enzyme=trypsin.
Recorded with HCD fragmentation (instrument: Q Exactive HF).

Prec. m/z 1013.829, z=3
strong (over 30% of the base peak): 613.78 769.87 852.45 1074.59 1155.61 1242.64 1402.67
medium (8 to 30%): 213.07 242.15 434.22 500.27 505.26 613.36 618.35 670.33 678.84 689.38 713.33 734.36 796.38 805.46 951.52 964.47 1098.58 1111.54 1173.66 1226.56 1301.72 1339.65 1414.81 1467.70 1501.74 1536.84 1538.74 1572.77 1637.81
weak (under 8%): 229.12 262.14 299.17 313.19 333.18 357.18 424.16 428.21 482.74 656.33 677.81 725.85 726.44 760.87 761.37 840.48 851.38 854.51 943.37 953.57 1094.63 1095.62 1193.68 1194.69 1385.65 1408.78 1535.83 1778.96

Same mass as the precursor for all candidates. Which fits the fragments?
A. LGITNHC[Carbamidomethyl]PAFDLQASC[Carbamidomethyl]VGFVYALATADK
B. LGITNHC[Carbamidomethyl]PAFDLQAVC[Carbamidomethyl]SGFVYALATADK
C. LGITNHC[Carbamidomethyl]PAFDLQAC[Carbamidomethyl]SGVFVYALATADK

Pick B, LGITNHC[Carbamidomethyl]PAFDLQAVC[Carbamidomethyl]SGFVYALATADK. Count of matched b and y ions: 24 for A, 27 for B and 23 for C.

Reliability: very high
Assignments:
int(DL): 229.12
int(LQ): 242.15
y2: 262.14
int(QAV): 299.17
int(LQA): 313.19
y3: 333.18
int(DLQ): 357.18
int(DLQA): 428.21
y4: 434.22
b9²⁺: 482.74
y5: 505.26
b11²⁺: 613.78
y6: 618.35
b12²⁺: 670.33
y7: 689.38
b13-NH3²⁺: 725.85
b13²⁺: 734.36
b14-H2O²⁺: 760.87
b14-NH3²⁺: 761.37
b14²⁺: 769.87
b7: 796.38
y8: 852.45
y9: 951.52
b9: 964.47
y10: 1098.58
b10: 1111.54
y11: 1155.61
b11: 1226.56
y12: 1242.64
b12: 1339.65
y13-NH3: 1385.65
y13: 1402.67
b13: 1467.70
y14: 1501.74
b14: 1538.74
y15: 1572.77
b15: 1637.81
Likely interfering peptide: LALTDVIQVPTAPIGIYSR [z=2] - b6 613.36, b7 726.44, y7 805.46, y10 1074.59, y11 1173.66, y12 1301.72, y13 1414.81